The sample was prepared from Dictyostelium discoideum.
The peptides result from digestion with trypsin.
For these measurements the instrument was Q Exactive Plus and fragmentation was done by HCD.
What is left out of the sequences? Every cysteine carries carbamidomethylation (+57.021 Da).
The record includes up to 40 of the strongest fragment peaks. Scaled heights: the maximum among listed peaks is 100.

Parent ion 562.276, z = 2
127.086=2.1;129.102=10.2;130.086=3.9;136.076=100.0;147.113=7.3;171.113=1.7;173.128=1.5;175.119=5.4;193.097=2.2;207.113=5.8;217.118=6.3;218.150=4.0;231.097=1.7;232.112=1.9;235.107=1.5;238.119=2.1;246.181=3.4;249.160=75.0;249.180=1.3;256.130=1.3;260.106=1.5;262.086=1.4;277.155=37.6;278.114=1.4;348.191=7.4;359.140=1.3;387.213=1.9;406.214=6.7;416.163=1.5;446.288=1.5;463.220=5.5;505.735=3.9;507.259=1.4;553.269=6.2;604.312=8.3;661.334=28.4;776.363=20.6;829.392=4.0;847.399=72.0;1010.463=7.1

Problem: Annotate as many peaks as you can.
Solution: 147.113 y1 +K, 246.181 y2 +V, 406.214 y3 +C, 507.259 y4 +T, 604.312 y5 +P, 661.334 y6 +G, 776.363 y7 +D, 847.399 y8 +A, 1010.463 y9 +Y, 505.735 y9++, 277.155 b2 +LY, 348.191 b3 +A, 463.220 b4 +D, 129.102 y1-H2O, 130.086 y1-NH3, 829.392 y8-H2O, 249.160 a2, 553.269 parent-H2O++, 207.113 internal YA-CO, 232.112 internal CV-CO, 235.107 internal YA, 238.119 internal GPT-H2O, 256.130 internal GPT, 260.106 internal CV, 262.086 internal TC, 359.140 internal PTC, 416.163 internal GPTC, 136.076 imm. Y

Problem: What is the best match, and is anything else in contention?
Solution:
- LYADGPTCVK: 0.99

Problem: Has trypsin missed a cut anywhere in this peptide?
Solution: None present.

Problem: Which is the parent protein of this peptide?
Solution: Spore coat protein SP70 (cotB, P15269), residues 372 to 381.

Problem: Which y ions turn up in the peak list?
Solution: y1, y2, y3, y4, y5, y6, y7, y8 and y9.

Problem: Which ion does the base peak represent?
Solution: The signal at m/z 136.076 corresponds to imm. Y, namely the immonium ion of tyrosine.